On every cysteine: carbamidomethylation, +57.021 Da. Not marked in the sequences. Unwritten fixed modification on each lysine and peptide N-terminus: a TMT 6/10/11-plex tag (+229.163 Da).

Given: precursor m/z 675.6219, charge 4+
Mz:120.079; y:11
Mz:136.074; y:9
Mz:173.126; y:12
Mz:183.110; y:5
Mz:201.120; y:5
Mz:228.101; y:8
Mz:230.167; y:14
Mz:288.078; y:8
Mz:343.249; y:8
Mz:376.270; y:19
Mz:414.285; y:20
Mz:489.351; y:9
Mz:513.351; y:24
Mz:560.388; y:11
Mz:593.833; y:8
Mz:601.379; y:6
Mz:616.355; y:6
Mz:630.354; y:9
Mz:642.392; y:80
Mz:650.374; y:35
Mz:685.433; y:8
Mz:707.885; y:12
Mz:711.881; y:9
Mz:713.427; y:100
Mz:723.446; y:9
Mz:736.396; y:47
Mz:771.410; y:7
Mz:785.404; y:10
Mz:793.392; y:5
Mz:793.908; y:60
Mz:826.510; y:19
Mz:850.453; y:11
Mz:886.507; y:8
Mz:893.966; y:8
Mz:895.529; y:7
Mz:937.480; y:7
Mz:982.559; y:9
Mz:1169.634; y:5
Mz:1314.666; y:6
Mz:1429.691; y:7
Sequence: LAVEALSSLDGDLSGRYYALK
Match confidence: secure, 99%
Formula: C116[13C]8H201N27[15N]2O37
Calculated mass: 2698.4947 Da
Precursor error: -13.4 ppm
Cleavages seen: 18 of 20
Taxon: Mus musculus
Measured neutral mass: 2698.458 Da
What each peak is: Imm-Y at 136.074, LS-28 internal at 173.126, LS-18 internal at 183.110, LS internal at 201.120, whole tag at 230.167, DGD internal at 288.078, b1 at 343.249, y1 at 376.270, b2 at 414.285, y2 at 489.351, b3 at 513.351, y3 at 560.388, y8^2 at 593.833, b4 at 642.392, y9^2 at 650.374, a5 at 685.433, y10^2 at 707.885, b5 at 713.427, y4 at 723.446, y11^2 at 736.396, y12^2 at 793.908, b6 at 826.510, y13^2 at 850.453, y5 at 886.507, y14^2 at 893.966, b7-18 at 895.529, y15^2 at 937.480, b8-18 at 982.559, y8-17 at 1169.634

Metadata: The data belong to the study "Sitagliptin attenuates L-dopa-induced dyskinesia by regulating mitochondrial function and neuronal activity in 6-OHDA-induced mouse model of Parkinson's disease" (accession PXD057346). Origin (species): Mus musculus. Conditions of this sample: run type: fraction series; material: striatum; mixed conditions: vehicle + L-dopa and sitagliptin + L-dopa; fraction: fraction 03. Protease: trypsin. The peptide ions were fragmented by HCD; the mass spectrometer was Orbitrap Exploris 240.